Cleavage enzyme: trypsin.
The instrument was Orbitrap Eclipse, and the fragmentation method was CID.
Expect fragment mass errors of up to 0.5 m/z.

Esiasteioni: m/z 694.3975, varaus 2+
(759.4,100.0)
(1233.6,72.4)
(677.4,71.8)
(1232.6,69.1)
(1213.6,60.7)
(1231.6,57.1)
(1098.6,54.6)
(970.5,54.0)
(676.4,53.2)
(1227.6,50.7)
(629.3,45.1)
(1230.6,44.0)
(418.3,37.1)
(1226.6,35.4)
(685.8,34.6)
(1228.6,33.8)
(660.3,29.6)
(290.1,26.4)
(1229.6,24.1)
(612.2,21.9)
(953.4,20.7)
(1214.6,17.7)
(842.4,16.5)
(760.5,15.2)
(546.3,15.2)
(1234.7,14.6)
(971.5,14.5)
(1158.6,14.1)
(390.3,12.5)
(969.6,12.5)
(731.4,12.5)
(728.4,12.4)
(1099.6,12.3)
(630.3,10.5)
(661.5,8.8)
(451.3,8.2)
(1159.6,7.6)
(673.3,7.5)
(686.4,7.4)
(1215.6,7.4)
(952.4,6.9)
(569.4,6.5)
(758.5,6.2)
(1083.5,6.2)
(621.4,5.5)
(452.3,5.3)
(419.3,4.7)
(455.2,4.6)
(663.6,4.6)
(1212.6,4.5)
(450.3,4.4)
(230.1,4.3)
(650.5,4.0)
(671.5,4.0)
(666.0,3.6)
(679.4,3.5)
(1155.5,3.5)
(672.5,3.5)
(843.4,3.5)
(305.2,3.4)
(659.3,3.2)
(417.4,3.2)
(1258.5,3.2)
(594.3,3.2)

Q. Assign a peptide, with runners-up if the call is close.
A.
1. [TMTpro]-IQNVPLEDR: very strong, 99%

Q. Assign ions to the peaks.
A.
759.4 b4
1213.6 b8
1098.6 b7
970.5 y8
629.3 y5
418.3 b1
685.8 parent-H2O 2+
660.3 b3
290.1 y2
612.2 y5-NH3
953.4 y8-NH3
1214.6 b8 isotope
842.4 y7
760.5 b4 isotope
546.3 b2
971.5 y8 isotope
390.3 a1
969.6 b6
731.4 a4
728.4 y6
1099.6 b7 isotope
630.3 y5 isotope
661.5 b3 isotope
952.4 y8-H2O
843.4 y7 isotope

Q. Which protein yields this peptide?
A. Heterogeneous nuclear ribonucleoprotein U (HNRNPU, Q00839), residues 476 to 484.

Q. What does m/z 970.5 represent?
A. The peak at m/z 970.5 is assigned to y8, which represents the last 8 residues (QNVPLEDR), charge 1+.